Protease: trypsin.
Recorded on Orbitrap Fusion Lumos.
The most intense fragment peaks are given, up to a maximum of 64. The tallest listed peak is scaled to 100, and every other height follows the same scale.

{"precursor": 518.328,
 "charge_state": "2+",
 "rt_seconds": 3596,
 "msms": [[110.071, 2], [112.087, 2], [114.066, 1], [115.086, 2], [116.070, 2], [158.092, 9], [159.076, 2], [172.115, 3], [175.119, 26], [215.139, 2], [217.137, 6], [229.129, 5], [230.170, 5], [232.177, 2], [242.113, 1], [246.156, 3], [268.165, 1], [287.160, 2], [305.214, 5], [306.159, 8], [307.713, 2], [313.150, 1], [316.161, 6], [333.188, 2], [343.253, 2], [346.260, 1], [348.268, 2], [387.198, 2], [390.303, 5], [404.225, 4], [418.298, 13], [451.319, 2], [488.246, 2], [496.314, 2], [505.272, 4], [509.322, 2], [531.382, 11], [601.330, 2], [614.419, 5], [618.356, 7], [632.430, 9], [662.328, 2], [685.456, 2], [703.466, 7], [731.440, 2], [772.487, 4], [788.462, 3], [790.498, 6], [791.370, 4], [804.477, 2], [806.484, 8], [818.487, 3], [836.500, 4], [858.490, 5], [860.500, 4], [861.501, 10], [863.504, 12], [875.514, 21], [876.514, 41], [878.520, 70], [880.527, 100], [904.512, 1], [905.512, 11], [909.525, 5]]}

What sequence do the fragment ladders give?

Charge 2+ and m/z 518.328 put the neutral mass of the precursor at 1034.641 Da.

y ladder, read from the C-terminal end, beginning with water plus a proton (19.018):
y1 175.119: +156.101 = R
y2 246.156: +71.037 = A
y3 333.188: +87.032 = S
y4 404.225: +71.037 = A
y5 505.272: +101.047 = T
y6 618.356: +113.084 = L/I
Last y ion to whole peptide (MH+): 417.29 = L/I with the terminal +304.21

b-ion ladder, read starting at the N-terminus, from a single proton (1.007):
b1 418.298: +417.291 = L/I with the terminal +304.21
b2 531.382: +113.084 = L/I
b3 632.430: +101.048 = T
b4 703.466: +71.036 = A
b5 790.498: +87.032 = S
From the final b ion to the full peptide (MH+, water subtracted): 227.14 = a gap, perhaps A + R, or L/I + N, or Q + V

Calculated mass 1034.641 Da; matched peptide (tmtpro)-LLTASAR. The ladders do not distinguish L from I.

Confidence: 99%
Annotated peaks: immonium R-17 (112.087); y1-17 (158.092); y1 (175.119); y2-17 (229.129); y2 (246.156); whole tag (305.214); y3-17 (316.161); y3 (333.188); y4-17 (387.198); a1 (390.303); y4 (404.225); b1 (418.298); y5-17 (488.246); y5 (505.272); parent-18^2 (509.322); b2 (531.382); y6-17 (601.330); b3-18 (614.419); y6 (618.356); b3 (632.430); b4-18 (685.456); b4 (703.466); b5-18 (772.487); b5 (790.498)